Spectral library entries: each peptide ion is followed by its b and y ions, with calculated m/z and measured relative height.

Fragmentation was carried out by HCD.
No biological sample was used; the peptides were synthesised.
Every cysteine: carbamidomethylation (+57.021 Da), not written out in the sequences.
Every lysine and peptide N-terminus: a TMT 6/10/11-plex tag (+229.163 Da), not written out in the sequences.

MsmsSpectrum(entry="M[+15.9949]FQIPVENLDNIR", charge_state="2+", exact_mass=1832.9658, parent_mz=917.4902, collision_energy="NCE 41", mz_array=[175.119, 288.203, 377.206, 402.246, 517.273, 524.274, 535.285, 630.357, 652.333, 744.400, 765.417, 873.442, 972.511, 1069.564, 1182.648, 1310.706, 1457.775], intensity_array=[0.546, 0.128, 0.151, 1.000, 0.093, 0.070, 0.012, 0.070, 0.174, 0.209, 0.081, 0.047, 0.035, 0.442, 0.070, 0.035, 0.070], ann=["y1", "y2", "b1", "y3", "y4", "b2", "y9++", "y5", "b3", "y6", "b4", "y7", "y8", "y9", "y10", "y11", "y12"])

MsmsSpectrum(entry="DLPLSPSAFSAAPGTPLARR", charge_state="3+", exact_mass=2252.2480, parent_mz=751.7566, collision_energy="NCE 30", mz_array=[175.119, 306.701, 331.220, 345.197, 357.224, 402.257, 434.262, 458.281, 469.780, 505.299, 548.815, 555.334, 612.394, 622.349, 657.867, 668.418, 713.442, 749.910, 755.450, 770.463, 793.426, 849.968, 852.503, 867.516, 898.494, 938.553, 939.535, 955.036, 1009.590, 1010.572, 1040.075, 1096.622, 1157.640, 1243.691, 1244.672, 1315.710, 1386.747], intensity_array=[0.380, 0.130, 0.030, 0.550, 0.030, 0.020, 0.700, 0.540, 0.190, 0.080, 0.120, 0.050, 0.090, 0.100, 0.060, 0.380, 0.020, 0.210, 1.000, 0.060, 0.120, 0.040, 0.030, 0.420, 0.570, 0.070, 0.130, 0.360, 0.050, 0.220, 0.090, 0.070, 0.060, 0.030, 0.040, 0.040, 0.100], ann=["y1", "y5++", "y2", "b1", "y6++", "y3", "y8++", "b2", "y9++", "y10++", "y11++", "b3", "y5", "y12++", "y13++", "b4", "y6", "y15++", "b5", "y7", "y16++", "y17++", "b6", "y8", "y18++", "y9", "b7", "y19++", "y10", "b8", "b19++", "y11", "b9", "y12", "b10", "b11", "b12"])

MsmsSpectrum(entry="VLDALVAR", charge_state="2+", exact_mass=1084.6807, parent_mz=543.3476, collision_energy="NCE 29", mz_array=[175.119, 246.156, 329.239, 345.224, 442.323, 529.346, 557.350, 628.387, 644.373, 741.471, 757.457, 840.539, 911.576], intensity_array=[0.428, 0.038, 0.257, 0.010, 0.105, 1.000, 0.952, 0.181, 0.114, 0.419, 0.324, 0.305, 0.257], ann=["y1", "y2", "b1", "y3", "b2", "y5", "b3", "b4", "y6", "b5", "y7", "b6", "b7"])

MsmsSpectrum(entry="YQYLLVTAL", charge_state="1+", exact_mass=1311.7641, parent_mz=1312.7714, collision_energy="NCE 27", mz_array=[393.234, 521.292, 684.355, 797.440, 910.524, 1009.592, 1110.640, 1181.677], intensity_array=[0.060, 0.130, 0.210, 0.480, 0.800, 1.000, 0.430, 0.220], ann=["b1", "b2", "b3", "b4", "b5", "b6", "b7", "b8"])

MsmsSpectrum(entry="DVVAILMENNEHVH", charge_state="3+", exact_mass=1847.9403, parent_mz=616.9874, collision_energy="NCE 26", mz_array=[156.077, 255.145, 318.148, 375.170, 392.204, 439.691, 444.266, 505.211, 521.247, 543.334, 561.753, 614.371, 618.296, 635.290, 727.455, 749.333, 797.908, 840.539, 847.443, 878.375, 971.580, 1009.416, 1100.622, 1122.500], intensity_array=[0.170, 0.060, 0.010, 0.080, 0.130, 0.100, 0.040, 0.320, 0.070, 0.140, 0.210, 0.960, 0.040, 0.100, 1.000, 0.240, 0.050, 0.390, 0.050, 0.310, 0.040, 0.320, 0.020, 0.110], ann=["y1", "y2", "y5++", "y6++", "y3", "y7++", "b2", "y8++", "y4", "b3", "y9++", "b4", "y10++", "y5", "b5", "y6", "b12++", "b6", "b13++", "y7", "b7", "y8", "b8", "y9"])

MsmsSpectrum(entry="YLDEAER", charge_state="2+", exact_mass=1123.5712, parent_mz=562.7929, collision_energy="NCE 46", mz_array=[175.119, 304.162, 375.199, 393.234, 504.241, 506.318, 619.268, 621.345, 732.352, 750.387, 821.424], intensity_array=[1.000, 0.070, 0.280, 0.380, 0.440, 0.170, 0.060, 0.690, 0.060, 0.250, 0.040], ann=["y1", "y2", "y3", "b1", "y4", "b2", "y5", "b3", "y6", "b4", "b5"])

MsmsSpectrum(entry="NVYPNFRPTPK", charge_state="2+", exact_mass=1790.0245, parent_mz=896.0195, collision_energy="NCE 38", mz_array=[344.213, 376.276, 443.282, 473.328, 487.803, 560.809, 574.376, 593.351, 606.345, 659.859, 671.429, 674.882, 724.417, 817.441, 964.509, 974.598, 1088.641, 1120.610, 1185.694, 1348.757, 1447.826], intensity_array=[1.000, 0.230, 0.880, 0.610, 0.030, 0.120, 0.050, 0.120, 0.740, 0.050, 0.460, 0.090, 0.050, 0.130, 0.080, 0.060, 0.040, 0.080, 0.500, 0.220, 0.110], ann=["b1", "y1", "b2", "y2", "y6++", "b7++", "y3", "y8++", "b3", "b9++", "y4", "y9++", "y10++", "b5", "b6", "y6", "y7", "b7", "y8", "y9", "y10"])

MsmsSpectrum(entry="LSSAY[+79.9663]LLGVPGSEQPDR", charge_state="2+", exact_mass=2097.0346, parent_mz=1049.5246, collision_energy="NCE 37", mz_array=[175.119, 290.146, 343.254, 387.199, 430.286, 515.257, 517.318, 588.355, 644.300, 731.332, 788.353, 831.385, 885.406, 944.469, 984.474, 1041.496, 1057.553, 1114.575, 1154.580, 1213.643, 1267.664, 1510.694, 1581.731, 1668.763, 1755.795, 1923.930], intensity_array=[0.690, 0.030, 0.640, 0.340, 0.380, 0.320, 0.260, 0.340, 0.050, 0.060, 0.070, 0.290, 1.000, 0.250, 0.090, 0.380, 0.200, 0.280, 0.190, 0.260, 0.120, 0.030, 0.030, 0.040, 0.050, 0.020], ann=["y1", "y2", "b1", "y3", "b2", "y4", "b3", "b4", "y5", "y6", "y7", "b5", "y8", "b6", "y9", "y10", "b7", "b8", "y11", "b9", "y12", "y13", "y14", "y15", "y16", "b16"])

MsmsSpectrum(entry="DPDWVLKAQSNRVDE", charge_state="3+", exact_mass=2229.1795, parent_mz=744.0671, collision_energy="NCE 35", mz_array=[148.060, 263.087, 345.197, 557.277, 632.300, 638.346, 656.887, 692.405, 694.888, 719.332, 743.356, 756.435, 799.951, 837.462, 842.425, 847.390, 918.428, 943.502, 955.509, 1275.685], intensity_array=[0.030, 0.040, 1.000, 0.620, 0.030, 0.110, 0.310, 0.100, 0.100, 0.080, 0.130, 0.130, 0.050, 0.550, 0.090, 0.050, 0.110, 0.770, 0.050, 0.040], ann=["y1", "y2", "b1", "b3", "y5", "y9++", "b7++", "b8++", "y10++", "y6", "b4", "b9++", "b10++", "y12++", "b5", "y7", "y8", "y14++", "b6", "y9"])

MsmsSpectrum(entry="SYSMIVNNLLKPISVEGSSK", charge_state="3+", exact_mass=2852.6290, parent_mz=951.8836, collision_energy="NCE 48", mz_array=[317.202, 376.276, 463.308, 480.266, 550.340, 567.298, 607.361, 698.338, 736.404, 811.422, 835.472, 910.491, 922.504, 1024.533, 1132.641, 1138.576, 1251.661], intensity_array=[0.510, 0.260, 0.210, 0.360, 0.100, 0.980, 0.240, 1.000, 0.170, 0.660, 0.090, 0.270, 0.140, 0.170, 0.160, 0.140, 0.060], ann=["b1", "y1", "y2", "b2", "y3", "b3", "y4", "b4", "y5", "b5", "y6", "b6", "y7", "b7", "y9", "b8", "b9"])

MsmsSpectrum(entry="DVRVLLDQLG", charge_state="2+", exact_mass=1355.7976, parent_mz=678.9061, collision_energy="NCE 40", mz_array=[189.123, 345.197, 406.763, 444.266, 463.305, 520.819, 584.848, 600.367, 641.390, 699.435, 812.519, 925.603, 1012.615, 1040.630, 1168.689], intensity_array=[0.050, 0.220, 0.100, 0.030, 0.090, 1.000, 0.190, 0.020, 0.020, 0.010, 0.020, 0.010, 0.140, 0.070, 0.020], ann=["y2", "b1", "b5++", "b2", "b6++", "b7++", "b8++", "b3", "b9++", "b4", "b5", "b6", "y9", "b7", "b8"])

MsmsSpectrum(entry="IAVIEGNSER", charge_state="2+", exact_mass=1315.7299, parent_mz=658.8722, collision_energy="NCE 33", mz_array=[175.119, 304.162, 343.254, 391.194, 414.291, 505.237, 513.360, 562.258, 626.444, 691.301, 755.486, 804.385, 812.508, 903.453, 926.551, 974.490, 1013.583, 1142.625], intensity_array=[0.640, 0.050, 0.830, 0.040, 0.590, 0.020, 0.680, 0.670, 0.480, 0.190, 0.490, 0.360, 0.160, 0.310, 0.150, 1.000, 0.090, 0.210], ann=["y1", "y2", "b1", "y3", "b2", "y4", "b3", "y5", "b4", "y6", "b5", "y7", "b6", "y8", "b7", "y9", "b8", "b9"])